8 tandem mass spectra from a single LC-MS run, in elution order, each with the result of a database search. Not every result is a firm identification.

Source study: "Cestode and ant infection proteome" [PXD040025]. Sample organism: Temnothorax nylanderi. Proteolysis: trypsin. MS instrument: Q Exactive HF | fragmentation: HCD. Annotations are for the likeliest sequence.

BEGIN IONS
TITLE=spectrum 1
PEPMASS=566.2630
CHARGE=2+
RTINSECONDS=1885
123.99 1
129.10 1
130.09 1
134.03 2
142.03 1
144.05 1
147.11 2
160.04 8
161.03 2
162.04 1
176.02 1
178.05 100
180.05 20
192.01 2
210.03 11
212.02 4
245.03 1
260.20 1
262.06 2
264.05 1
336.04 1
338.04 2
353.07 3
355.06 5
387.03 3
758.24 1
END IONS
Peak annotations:
- 147.11: y1 +K
- 260.20: y2 +L
- 758.24: b6
- 129.10: y1-H2O
- 130.09: y1-NH3
Best hit: HEDC(+57.02)ESILK at M+1 - toss-up, 40%; or HEDC(+57.02)ESLLK at M+1 - toss-up, 40%
I/L variants: identical fragment masses.

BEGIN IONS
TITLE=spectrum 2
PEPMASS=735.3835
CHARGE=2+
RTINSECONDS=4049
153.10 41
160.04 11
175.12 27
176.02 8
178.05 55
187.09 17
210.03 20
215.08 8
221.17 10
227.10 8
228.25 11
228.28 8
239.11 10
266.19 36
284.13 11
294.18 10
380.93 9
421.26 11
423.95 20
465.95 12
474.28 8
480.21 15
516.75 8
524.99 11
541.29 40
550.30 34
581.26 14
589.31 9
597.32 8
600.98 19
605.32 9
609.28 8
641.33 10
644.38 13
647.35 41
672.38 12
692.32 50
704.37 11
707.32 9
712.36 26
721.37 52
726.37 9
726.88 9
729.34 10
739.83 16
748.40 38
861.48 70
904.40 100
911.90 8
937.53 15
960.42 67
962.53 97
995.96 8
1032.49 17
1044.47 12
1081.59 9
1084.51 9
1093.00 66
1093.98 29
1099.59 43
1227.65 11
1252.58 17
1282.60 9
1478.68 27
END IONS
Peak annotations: no ion series assigned
Best hit: no reliable match

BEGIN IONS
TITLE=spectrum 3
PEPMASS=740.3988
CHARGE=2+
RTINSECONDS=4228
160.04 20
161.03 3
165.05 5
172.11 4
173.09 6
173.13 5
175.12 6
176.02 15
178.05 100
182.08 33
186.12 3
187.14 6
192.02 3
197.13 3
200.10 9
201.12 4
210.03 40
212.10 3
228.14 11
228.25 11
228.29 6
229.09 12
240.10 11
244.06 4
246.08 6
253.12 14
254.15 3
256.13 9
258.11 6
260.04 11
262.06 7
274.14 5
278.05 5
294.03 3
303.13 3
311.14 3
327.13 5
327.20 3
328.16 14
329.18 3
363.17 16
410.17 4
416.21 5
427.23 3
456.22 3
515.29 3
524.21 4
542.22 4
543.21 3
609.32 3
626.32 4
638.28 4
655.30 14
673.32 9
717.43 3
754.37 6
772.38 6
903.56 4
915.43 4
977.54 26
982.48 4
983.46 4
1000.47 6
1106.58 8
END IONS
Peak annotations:
- 175.12: y1 +R
- 717.43: y6
- 977.54: y8 +PY
- 1106.58: y9 +E
- 173.09: b2 +TA
- 274.14: b3 +T
- 256.13: b3-H2O
Best hit: TATVEPYSTQILR at M+1 - likely, 75%

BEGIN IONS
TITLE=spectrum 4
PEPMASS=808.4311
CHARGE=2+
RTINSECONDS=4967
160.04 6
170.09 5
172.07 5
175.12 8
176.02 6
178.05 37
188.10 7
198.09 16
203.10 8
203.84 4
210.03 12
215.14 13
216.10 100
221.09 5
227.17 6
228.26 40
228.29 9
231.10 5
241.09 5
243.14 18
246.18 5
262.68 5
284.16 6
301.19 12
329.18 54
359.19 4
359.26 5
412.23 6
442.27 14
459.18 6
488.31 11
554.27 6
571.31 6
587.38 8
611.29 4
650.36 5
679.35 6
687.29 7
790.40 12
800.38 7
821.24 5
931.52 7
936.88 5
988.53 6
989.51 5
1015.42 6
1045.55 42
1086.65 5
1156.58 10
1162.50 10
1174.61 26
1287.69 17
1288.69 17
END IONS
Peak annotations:
- 246.18: y2 +VK
- 359.26: y3 +L
- 488.31: y4 +E
- 587.38: y5 +V
- 931.52: y9
- 988.53: y10 +G
- 1045.55: y11 +G
- 1174.61: y12 +E
- 1287.69: y13 +L
- 216.10: b2 +(+57.02)-TG
- 329.18: b3 +L
- 442.27: b4 +L
- 571.31: b5 +E
- 1156.58: y12-H2O
- 198.09: b2-H2O
- 188.10: a2
- 301.19: a3
- 172.07: int(GGG)
- 215.14: int(LE-CO)
- 227.17: int(LL)
- 243.14: int(LE)
- 1288.69: y13 isotope
Best hit: (+57.02)-TGLLEGGGSAEVELVK - likely, 75%

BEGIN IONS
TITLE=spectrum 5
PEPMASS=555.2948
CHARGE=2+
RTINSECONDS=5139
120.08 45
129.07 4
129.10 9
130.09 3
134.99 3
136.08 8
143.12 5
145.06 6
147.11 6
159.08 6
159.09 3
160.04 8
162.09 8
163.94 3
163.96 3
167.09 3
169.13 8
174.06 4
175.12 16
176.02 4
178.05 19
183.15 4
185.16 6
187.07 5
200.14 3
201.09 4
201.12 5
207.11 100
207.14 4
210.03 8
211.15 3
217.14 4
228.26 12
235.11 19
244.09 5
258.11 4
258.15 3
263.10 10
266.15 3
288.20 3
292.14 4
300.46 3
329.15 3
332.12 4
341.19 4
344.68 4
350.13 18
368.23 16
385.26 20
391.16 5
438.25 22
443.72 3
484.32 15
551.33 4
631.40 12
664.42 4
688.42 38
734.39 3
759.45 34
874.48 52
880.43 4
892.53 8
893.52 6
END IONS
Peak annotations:
- 175.12: y1 +R
- 288.20: y2 +L
- 385.26: y3 +P
- 484.32: y4 +V
- 631.40: y5 +F
- 688.42: y6 +G
- 759.45: y7 +A
- 874.48: y8 +D
- 235.11: b2 +SF
- 350.13: b3 +D
- 368.23: y3-NH3
- 332.12: b3-H2O
- 207.11: a2
- 129.07: int(AG)
- 159.08: int(DA-CO)
- 183.15: int(PL-CO)
- 187.07: int(DA)
- 211.15: int(PL)
- 244.09: int(DAG)
- 263.10: int(FD)
- 391.16: int(FDAG)
- 120.08: F immonium
Best hit: SFDAGFVPLR at M+1 - near certain, 99%
Calculated monoisotopic mass: 1107.5713 Da

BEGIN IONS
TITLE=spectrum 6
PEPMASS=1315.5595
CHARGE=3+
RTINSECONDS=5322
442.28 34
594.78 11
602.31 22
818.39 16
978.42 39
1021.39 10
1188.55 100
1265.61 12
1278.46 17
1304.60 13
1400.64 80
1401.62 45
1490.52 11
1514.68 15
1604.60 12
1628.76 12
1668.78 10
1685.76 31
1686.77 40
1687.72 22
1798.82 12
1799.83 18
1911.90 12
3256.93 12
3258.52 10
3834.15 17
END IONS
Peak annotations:
- 442.28: y4
- 602.31: y5 +C(+57.02)
- 818.39: y7 +SE
- 978.42: y8 +C(+57.02)
- 1188.55: y10 +PI
- 594.78: y10++
- 1400.64: y12 +PD
- 1514.68: y13 +N
- 1685.76: y15 +GN
- 1798.82: y16 +L
- 1911.90: y17 +L
- 1278.46: b11
- 1490.52: b13 +PD
- 1686.77: y15 isotope
- 1799.83: y16 isotope
Best hit: GTSDDC(+57.02)KPC(+57.02)PC(+57.02)PDN(+0.98)GPC(+57.02)ILLGNNPDPIC(+57.02)SEC(+57.02)PIGR at M+1 - toss-up, 60%; or GTSDDC(+57.02)KPC(+57.02)PC(+57.02)PDNGPC(+57.02)ILLGNNPDPIC(+57.02)SEC(+57.02)PIGR at M+2 - long shot, 30%
A deamidated peptide is hard to tell from a heavier isotope of the unmodified one.

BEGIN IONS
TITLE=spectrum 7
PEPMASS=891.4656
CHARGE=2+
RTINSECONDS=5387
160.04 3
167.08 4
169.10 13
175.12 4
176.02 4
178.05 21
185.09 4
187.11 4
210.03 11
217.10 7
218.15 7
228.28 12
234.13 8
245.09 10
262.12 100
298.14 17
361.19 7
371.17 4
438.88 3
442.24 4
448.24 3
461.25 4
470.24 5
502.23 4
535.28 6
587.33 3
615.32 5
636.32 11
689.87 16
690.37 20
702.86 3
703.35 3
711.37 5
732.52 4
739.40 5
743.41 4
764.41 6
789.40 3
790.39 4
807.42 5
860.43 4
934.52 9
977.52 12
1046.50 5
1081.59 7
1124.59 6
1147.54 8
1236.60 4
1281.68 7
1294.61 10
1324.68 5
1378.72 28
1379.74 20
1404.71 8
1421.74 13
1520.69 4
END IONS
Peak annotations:
- 218.15: y2 +AK
- 448.24: y4 +TE
- 535.28: y5 +S
- 636.32: y6 +T
- 807.42: y7 +K(+43.01)
- 977.52: y9 +GL
- 1124.59: y10 +F
- 1324.68: y12 +AE
- 1421.74: y13 +P
- 711.37: y13++
- 262.12: b2 +FN
- 361.19: b3 +V
- 789.40: y7-H2O
- 790.39: y7-NH3
- 1236.60: y11-NH3
- 1404.71: y13-NH3
- 702.86: y13-NH3++
- 245.09: b2-NH3
- 615.32: b11-H2O++
- 234.13: a2
- 169.10: int(PA)
- 298.14: int(PAE)
- 502.23: int(PAEFG)
Best hit: FNVPAEFGLK(+43.01)TSTEAK - very likely, 90%
Calculated monoisotopic mass: 1780.8996 Da | Error: +9.6 ppm

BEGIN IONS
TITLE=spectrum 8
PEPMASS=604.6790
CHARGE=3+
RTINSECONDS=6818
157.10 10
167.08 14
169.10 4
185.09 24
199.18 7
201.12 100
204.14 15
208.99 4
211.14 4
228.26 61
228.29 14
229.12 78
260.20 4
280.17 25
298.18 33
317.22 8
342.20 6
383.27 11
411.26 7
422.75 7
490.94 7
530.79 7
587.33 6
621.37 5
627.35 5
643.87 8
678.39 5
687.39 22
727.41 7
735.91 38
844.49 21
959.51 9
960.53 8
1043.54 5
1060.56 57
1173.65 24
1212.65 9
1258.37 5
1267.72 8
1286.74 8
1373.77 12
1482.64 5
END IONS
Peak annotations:
- 204.14: y1 +K(+57.02)
- 317.22: y2 +L
- 844.49: y6
- 422.75: y6++
- 959.51: y7 +D
- 1060.56: y8 +T
- 530.79: y8++
- 1173.65: y9 +I
- 587.33: y9++
- 1286.74: y10 +L
- 643.87: y10++
- 1373.77: y11 +S
- 687.39: y11++
- 735.91: y12++ +P
- 490.94: y12+++
- 229.12: b2 +DL
- 342.20: b3 +I
- 1043.54: y8-NH3
- 678.39: y11-H2O++
- 727.41: y12-NH3++
- 621.37: b6-H2O
- 201.12: a2
- 157.10: int(PS-CO)
- 167.08: int(PS-H2O)
- 185.09: int(PS)
- 211.14: int(IP)
- 280.17: int(IPS-H2O)
- 298.18: int(IPS)
- 411.26: int(LIPS)
Best hit: DLIPSLITDLREELK(+57.02) - toss-up, 60%; or DLIPSLITDLRE(+57.02)ELK - long shot, 5%; or DLIPSLITDLREE(+57.02)LK - long shot, 5%
The fragments leave the site open.